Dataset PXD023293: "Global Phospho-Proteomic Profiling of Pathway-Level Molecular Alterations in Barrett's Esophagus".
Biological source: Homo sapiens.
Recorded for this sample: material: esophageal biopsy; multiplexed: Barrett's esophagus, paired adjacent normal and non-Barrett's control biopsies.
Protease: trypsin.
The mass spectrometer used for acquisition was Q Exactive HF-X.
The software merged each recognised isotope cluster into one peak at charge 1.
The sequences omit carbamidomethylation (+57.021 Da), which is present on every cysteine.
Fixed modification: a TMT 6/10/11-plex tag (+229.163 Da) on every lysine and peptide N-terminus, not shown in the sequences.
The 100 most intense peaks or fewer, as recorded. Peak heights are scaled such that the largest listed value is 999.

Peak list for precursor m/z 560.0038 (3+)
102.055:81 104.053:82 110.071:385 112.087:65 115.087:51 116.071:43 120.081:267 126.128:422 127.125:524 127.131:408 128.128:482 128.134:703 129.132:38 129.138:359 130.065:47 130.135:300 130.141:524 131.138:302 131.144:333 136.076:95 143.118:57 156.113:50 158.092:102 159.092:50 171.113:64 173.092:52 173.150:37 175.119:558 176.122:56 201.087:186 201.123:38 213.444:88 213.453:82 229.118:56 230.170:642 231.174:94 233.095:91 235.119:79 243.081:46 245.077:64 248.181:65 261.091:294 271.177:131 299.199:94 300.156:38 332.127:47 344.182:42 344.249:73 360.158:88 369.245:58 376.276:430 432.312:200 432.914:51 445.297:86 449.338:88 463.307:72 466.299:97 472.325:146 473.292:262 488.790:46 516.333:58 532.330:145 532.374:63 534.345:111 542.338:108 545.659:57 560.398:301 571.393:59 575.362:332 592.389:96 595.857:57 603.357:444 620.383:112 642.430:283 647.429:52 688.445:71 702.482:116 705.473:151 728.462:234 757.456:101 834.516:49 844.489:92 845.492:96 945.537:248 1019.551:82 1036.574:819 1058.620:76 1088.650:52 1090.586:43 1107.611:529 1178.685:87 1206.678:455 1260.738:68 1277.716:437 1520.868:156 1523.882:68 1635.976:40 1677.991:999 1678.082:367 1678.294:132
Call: RPHLTSDAVALLR
Confidence in the match: near certain, 99%
PTMs: only the fixed ones | Calculated monoisotopic mass: 1676.9889 Da | Precursor error: +0.4 ppm | Share of listed intensity explained: 65% | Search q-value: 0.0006 | Protein's organism: Homo sapiens
Marked peaks: 110.07 -> H immonium; 112.09 -> R-NH3 immonium; 126.13 -> reporter ion; 127.13 -> reporter ion; 127.13 -> reporter ion; 128.13 -> reporter ion; 128.13 -> reporter ion; 129.13 -> reporter ion; 129.14 -> reporter ion; 130.14 -> reporter ion; 130.14 -> reporter ion; 131.14 -> reporter ion; 131.14 -> reporter ion; 158.09 -> y1-NH3; 175.12 -> y1; 176.12 -> y1 M+1; 230.17 -> whole tag; 231.17 -> whole tag M+1; 271.18 -> y2-NH3; 466.30 -> b2-NH3; 472.33 -> y4; 571.39 -> y5; 592.39 -> a3; 603.36 -> b3-NH3; 620.38 -> b3; 642.43 -> y6; 757.46 -> y7; 834.52 -> b5; 844.49 -> y8; 845.49 -> y8 M+1; 945.54 -> y9; 1019.55 -> b7-NH3; 1036.57 -> b7; 1058.62 -> y10; 1090.59 -> b8-NH3; 1107.61 -> b8; 1178.69 -> a9; 1206.68 -> b9; 1277.72 -> b10; 1677.99 -> p